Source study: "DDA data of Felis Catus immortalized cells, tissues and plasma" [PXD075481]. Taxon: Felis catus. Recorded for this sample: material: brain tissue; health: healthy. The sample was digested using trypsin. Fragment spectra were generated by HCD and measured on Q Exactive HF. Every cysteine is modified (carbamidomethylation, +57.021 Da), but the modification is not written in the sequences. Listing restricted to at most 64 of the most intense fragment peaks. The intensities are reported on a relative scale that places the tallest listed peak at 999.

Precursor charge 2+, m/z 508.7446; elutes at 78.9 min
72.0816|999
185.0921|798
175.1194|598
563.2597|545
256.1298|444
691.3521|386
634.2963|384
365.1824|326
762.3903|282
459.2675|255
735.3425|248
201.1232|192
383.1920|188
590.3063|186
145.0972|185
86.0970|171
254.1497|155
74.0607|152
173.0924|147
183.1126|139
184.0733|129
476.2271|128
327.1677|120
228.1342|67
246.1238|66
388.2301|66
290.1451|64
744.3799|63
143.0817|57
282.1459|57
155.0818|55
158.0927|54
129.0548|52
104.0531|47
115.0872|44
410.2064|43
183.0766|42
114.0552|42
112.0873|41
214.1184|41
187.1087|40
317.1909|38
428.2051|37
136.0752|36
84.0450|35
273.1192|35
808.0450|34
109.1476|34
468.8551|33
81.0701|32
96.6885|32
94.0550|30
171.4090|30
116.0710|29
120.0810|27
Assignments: {"immonium V": 72.0816, "y1": 175.1194, "y4": 563.2597, "y5": 634.2963, "b4-H2O": 365.1824, "y6": 735.3425, "int(VT)": 201.1232, "b4": 383.1920, "int(TA-CO)": 145.0972, "a3": 254.1497, "immonium T": 74.0607, "int(TA)": 173.0924, "int(VT-H2O)": 183.1126, "y3": 476.2271, "y2": 290.1451, "b3": 282.1459, "a2": 155.0818, "y1-NH3": 158.0927, "b2": 183.0766, "immonium R-NH3": 112.0873, "a1": 84.0450, "y2-NH3": 273.1192}
Putative peptide: (-17.03)-QAVTASWDR 99%
Modified residues: cyclisation to pyroglutamate on the N-terminus
Monoisotopic mass: 1015.4723 Da
Error: +2.3 ppm
Matched intensity: 56%
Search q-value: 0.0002
Protein match: WD repeat-containing protein 37 (WDR37, A0ABI7YR18)
Location: 386-394
Species: Felis catus
Measured neutral mass: 1015.475 Da
Order taken from the database: Q1-A2